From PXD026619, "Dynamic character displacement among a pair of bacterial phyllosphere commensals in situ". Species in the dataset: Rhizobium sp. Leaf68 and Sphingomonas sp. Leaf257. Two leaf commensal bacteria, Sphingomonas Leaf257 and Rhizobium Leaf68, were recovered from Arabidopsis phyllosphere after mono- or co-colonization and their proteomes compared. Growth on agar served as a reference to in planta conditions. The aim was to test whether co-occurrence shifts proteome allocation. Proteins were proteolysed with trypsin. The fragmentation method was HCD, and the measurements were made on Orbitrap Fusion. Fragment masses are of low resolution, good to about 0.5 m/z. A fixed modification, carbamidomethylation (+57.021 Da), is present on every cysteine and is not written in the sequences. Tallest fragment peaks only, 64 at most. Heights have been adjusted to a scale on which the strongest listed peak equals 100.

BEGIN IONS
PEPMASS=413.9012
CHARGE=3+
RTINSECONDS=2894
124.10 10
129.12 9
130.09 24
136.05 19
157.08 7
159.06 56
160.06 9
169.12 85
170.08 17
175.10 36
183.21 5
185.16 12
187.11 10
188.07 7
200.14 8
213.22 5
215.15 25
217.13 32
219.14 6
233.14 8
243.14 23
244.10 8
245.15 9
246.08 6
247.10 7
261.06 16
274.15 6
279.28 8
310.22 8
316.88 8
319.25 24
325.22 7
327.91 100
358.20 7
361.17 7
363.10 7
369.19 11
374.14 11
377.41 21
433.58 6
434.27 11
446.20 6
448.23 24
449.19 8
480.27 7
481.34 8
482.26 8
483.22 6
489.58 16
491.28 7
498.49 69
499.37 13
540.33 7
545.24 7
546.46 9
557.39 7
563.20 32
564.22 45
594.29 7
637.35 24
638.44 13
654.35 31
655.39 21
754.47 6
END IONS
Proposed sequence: LMELVPPRER (99%)
Modified residues: none; Formula: C54H94N16O15S; Explained intensity: 36%; Bond coverage: 7 of 9; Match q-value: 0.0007; Neutral mass: 1238.682 Da; Residues the ladder does not order: P7-E9
Marked peaks: y5++ 327.91, y8++ 498.49, y9++ 564.22, y1 175.10, a2 217.13, y5 654.35, y6++ 377.41, b3 374.14, b2 245.15, y4++ 279.28, y4 557.39, y4-NH3 540.33, y1-H2O 157.08